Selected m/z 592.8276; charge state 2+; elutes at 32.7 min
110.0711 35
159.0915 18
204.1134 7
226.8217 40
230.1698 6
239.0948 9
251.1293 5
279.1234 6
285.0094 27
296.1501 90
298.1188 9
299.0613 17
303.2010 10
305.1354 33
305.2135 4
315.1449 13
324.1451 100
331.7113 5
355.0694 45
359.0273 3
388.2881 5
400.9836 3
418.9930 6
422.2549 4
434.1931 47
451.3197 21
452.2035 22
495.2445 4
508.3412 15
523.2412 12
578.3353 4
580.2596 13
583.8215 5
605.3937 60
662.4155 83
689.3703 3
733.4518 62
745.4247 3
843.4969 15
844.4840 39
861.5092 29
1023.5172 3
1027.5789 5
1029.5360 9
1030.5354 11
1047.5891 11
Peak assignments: [(451.3197, "y1 +K(tmtpro)"), (508.3412, "y2 +G"), (605.3937, "y3 +P"), (662.4155, "y4 +G"), (331.7113, "y4²⁺"), (733.4518, "y5 +A"), (861.5092, "y6 +Q"), (1047.5891, "y7 +W"), (324.1451, "b2 +HW"), (452.2035, "b3 +Q"), (523.2412, "b4 +A"), (580.2596, "b5 +G"), (844.4840, "y6-NH3"), (434.1931, "b3-H2O"), (296.1501, "a2"), (495.2445, "a4"), (583.8215, "p-H2O²⁺"), (315.1449, "WQ internal"), (110.0711, "imm(H)"), (159.0915, "imm(W)"), (305.2135, "tag ion")]
Call: HWQAGPGK(tmtpro) (confidence 99%)
PTMs: a TMTpro tag on K8 | Chemical formula: C48[13C]7H82N14[15N]2O13 | Explained intensity: 70% | Cleavages seen: 7 of 7 | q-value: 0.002 | Measured neutral mass: 1183.641 Da

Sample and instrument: enzyme=trypsin. Instrument = Orbitrap Fusion Lumos.